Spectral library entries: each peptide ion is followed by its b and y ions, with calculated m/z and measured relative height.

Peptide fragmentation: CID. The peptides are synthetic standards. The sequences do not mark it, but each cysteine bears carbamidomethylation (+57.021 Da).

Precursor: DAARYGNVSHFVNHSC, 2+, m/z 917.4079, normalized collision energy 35
403.139 110 y3
414.210 40 b4
517.182 160 y4
536.252 40 b10²⁺
577.273 30 b5
600.764 20 y10²⁺
609.786 60 b11²⁺
616.251 120 y5
634.294 30 b6
659.320 60 b12²⁺
710.807 20 y12²⁺
716.342 230 b13²⁺
748.337 90 b7
763.319 390 y6
784.871 569 b14²⁺
788.857 50 y13²⁺
824.376 70 y14²⁺
828.387 290 b15²⁺
847.406 280 b8
859.894 999 y15²⁺
900.378 450 y7
934.438 140 b9
987.410 230 y8
1071.497 360 b10
1086.479 40 y9
1200.521 40 y10
1218.565 270 b11
1257.543 40 y11
1317.633 460 b12
1420.606 40 y12
1431.676 240 b13

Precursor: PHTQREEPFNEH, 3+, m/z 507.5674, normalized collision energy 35
156.077 140 y1
235.119 529 b2
285.119 20 y2
310.667 10 b5²⁺
322.145 60 y5²⁺
336.167 30 b3
375.188 30 b6²⁺
386.667 10 y6²⁺
399.162 30 y3
439.709 200 b7²⁺
451.188 30 y7²⁺
464.225 80 b4
488.236 220 b8²⁺
529.239 30 y8²⁺
546.231 40 y4
561.770 60 b9²⁺
593.268 120 y9²⁺
618.791 100 b10²⁺
620.326 50 b5
643.283 999 y5
683.313 330 b11²⁺
712.321 170 y11²⁺
749.369 10 b6
772.326 20 y6
878.411 50 b7

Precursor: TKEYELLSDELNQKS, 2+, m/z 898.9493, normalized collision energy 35
359.193 83 b3
362.203 28 y3
439.237 28 b7²⁺
476.246 180 y4
482.753 28 b8²⁺
517.262 55 y9²⁺
522.256 111 b4
540.266 42 b9²⁺
589.330 153 y5
604.788 14 b10²⁺
638.325 28 y11²⁺
651.298 222 b5
661.330 28 b11²⁺
718.373 472 y6
719.857 111 y12²⁺
764.383 500 b6
782.380 139 b13²⁺
784.378 28 y13²⁺
833.400 333 y7
846.428 430 b14²⁺
848.425 55 y14²⁺
877.467 999 b7
920.432 958 y8
964.499 222 b8
1033.516 583 y9
1079.526 444 b9
1146.600 500 y10
1208.568 208 b10
1275.643 222 y11
1321.652 319 b11
1435.695 222 b12
1438.706 278 y12
1563.754 291 b13
1567.749 305 y13

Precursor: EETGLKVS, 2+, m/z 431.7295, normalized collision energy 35
205.118 50 y2
259.092 50 b2
302.687 80 y6²⁺
333.213 999 y3
360.140 20 b3
367.208 20 y7²⁺
379.208 20 b7²⁺
417.162 20 b4
446.297 30 y4
503.319 80 y5
530.246 20 b5
604.366 140 y6
658.341 20 b6
757.409 50 b7

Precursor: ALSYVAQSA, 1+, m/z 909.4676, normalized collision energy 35
305.146 20 y3
376.183 30 y4
435.224 20 b4
475.251 50 y5
534.292 350 b5
605.329 440 b6
638.314 90 y6
725.346 80 y7
733.388 709 b7
820.420 999 b8
838.430 40 y8